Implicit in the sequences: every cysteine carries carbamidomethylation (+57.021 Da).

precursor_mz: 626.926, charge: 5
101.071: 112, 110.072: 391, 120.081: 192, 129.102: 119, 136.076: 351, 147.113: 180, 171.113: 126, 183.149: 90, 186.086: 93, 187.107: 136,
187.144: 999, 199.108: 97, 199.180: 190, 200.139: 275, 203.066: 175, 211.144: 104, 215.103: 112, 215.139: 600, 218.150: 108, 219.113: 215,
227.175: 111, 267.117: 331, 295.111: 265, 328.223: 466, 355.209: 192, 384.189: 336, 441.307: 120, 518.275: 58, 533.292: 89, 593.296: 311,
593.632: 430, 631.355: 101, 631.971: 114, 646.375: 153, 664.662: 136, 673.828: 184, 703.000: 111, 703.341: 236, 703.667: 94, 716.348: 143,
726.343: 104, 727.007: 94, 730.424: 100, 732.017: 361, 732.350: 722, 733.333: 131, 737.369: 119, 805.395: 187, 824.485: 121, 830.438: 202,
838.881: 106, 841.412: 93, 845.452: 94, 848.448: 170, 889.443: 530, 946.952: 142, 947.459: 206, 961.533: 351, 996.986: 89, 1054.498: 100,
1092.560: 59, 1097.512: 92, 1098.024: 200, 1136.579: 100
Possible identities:
- TLLLPTANISDVDPAHAQHYQDVLYHAK (prob. 99%)
Modifications: none; Formula: C141H216N38O43; Monoisotopic mass: 3129.5883 Da; Intensity explained: 71%; From protein: Ras GTPase-activating-like protein IQGAP2 (IQGAP2, Q13576); Protein positions: 475-502; Observed mass: 3129.594 Da
Fragment matches:
mz,ion
101.071,imm(Q)
110.072,imm(H)
129.102,y1-H2O
136.076,imm(Y)
147.113,y1
171.113,internal PT-CO
183.149,internal LP-CO
186.086,internal AN
187.107,internal DV-CO
187.144,a2
199.108,internal PT
199.180,internal LL-CO
200.139,y2-H2O
203.066,internal SD
211.144,internal LP
215.103,internal DV
215.139,b2
218.150,y2
227.175,internal LL
328.223,b3
355.209,y3
384.189,internal PTAN
441.307,b4
518.275,y4
593.296,y15 3+
593.632,y15 3+ M+1
631.355,y5
664.662,y17 3+
703.000,y18 3+
730.424,y6
732.017,y19 3+
732.350,y19 3+ M+1
805.395,y13 2+
824.485,b8
845.452,y7
889.443,y15 2+
946.952,y16 2+
947.459,y16 2+ M+1
1097.512,y19 2+
1136.579,y9

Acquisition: The specimen is from Homo sapiens. Conditions of this sample: method: Q Exactive, LC-MS/MS. Ion dissociation was performed by HCD.